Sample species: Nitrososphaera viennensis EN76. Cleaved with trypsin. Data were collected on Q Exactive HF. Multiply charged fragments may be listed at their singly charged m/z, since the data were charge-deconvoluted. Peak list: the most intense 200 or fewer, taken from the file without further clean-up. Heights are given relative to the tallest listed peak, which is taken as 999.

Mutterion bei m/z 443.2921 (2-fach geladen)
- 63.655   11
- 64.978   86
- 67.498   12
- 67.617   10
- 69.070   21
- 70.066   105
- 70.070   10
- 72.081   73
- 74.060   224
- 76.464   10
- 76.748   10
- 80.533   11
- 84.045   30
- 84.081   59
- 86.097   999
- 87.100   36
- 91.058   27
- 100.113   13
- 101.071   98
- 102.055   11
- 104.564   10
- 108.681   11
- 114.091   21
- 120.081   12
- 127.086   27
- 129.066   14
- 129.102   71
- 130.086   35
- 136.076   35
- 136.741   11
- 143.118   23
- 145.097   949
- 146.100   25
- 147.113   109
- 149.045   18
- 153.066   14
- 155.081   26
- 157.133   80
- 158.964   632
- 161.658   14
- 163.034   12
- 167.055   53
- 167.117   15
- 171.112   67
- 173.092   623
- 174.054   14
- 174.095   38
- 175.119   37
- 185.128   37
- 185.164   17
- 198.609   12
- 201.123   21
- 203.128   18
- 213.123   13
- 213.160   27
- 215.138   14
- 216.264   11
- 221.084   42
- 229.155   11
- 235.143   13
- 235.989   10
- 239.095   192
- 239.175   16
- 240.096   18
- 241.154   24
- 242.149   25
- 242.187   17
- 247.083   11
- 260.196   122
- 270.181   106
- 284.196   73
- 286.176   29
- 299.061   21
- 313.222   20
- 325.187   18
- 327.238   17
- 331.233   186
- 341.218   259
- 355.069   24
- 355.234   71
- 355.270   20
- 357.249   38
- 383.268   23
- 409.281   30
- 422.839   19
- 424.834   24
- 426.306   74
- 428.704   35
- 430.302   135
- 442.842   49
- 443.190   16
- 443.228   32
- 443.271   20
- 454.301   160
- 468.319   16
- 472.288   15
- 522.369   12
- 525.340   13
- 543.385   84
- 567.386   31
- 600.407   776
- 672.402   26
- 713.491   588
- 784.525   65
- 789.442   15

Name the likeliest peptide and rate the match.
{"TAIGLVALK": "99%"}

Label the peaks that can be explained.
147.113 [y1 +K], 260.196 [y2 +L], 331.233 [y3 +A], 430.302 [y4 +V], 543.385 [y5 +L], 600.407 [y6 +G], 713.491 [y7 +I], 357.249 [y7^2], 784.525 [y8 +A], 173.092 [b2 +TA], 286.176 [b3 +I], 129.102 [y1-H2O], 130.086 [y1-NH3], 242.187 [y2-H2O], 313.222 [y3-H2O], 155.081 [b2-H2O], 325.187 [b4-H2O], 74.060 [a1], 145.097 [a2], 143.118 [internal IG-CO], 157.133 [internal AI-CO], 171.112 [internal IG], 185.128 [internal AI], 185.164 [internal LV-CO], 213.160 [internal LV], 242.149 [internal AIG], 270.181 [internal GLV], 284.196 [internal IGL], 341.218 [internal GLVA], 355.234 [internal AIGL], 383.268 [internal IGLV], 72.081 [immonium V], 84.081 [immonium K-NH3], 86.097 [immonium L/I], 87.100 [immonium L/I iso1], 146.100 [a2 iso1], 174.095 [b2 iso1]